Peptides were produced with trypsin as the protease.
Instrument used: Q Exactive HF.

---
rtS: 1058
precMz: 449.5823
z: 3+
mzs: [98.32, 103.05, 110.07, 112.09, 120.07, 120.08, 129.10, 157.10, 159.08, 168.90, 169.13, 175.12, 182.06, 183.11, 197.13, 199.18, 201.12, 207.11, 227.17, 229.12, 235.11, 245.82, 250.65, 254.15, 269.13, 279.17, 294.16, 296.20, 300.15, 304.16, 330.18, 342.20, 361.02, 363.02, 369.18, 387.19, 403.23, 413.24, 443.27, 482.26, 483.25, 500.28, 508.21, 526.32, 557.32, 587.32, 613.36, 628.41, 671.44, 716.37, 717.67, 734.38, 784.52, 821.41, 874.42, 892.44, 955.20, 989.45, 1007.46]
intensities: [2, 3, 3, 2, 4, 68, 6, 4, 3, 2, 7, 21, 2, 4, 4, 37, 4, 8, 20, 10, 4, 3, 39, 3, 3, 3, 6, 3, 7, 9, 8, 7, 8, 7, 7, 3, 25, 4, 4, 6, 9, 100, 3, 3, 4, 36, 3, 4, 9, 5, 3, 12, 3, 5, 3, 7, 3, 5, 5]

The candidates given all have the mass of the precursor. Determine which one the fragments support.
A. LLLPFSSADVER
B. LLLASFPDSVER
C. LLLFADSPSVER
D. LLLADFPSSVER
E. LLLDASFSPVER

Option E.

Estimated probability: 99%
Marked peaks:
| m/z | ion |
|---|---|
| 500.28 | y4 |
| 120.08 | immonium F |
| 250.65 | y4^2 |
| 199.18 | a2 |
| 587.32 | y5 |
| 403.23 | y3 |
| 175.12 | y1 |
| 227.17 | b2 |
| 734.38 | y6 |
| 229.12 | LD internal |
| 304.16 | y2 |
| 483.25 | y4-17 |
| 207.11 | SF-28 internal |
| 300.15 | LDA internal |
| 892.44 | y8 |
| 342.20 | LLD internal |
| 169.13 | PV-28 internal |
| 294.16 | y5^2 |
| 821.41 | y7 |
| 716.37 | y6-18 |
| 1007.46 | y9 |
| 989.45 | y9-18 |
| 197.13 | PV internal |
| 201.12 | LD-28 internal |
| 235.11 | SF internal |
| 413.24 | LLDA internal |
| 387.19 | LDAS internal |
| 613.36 | b6 |
| 159.08 | AS internal |
| 526.32 | b5 |
| 112.09 | immonium R-17 |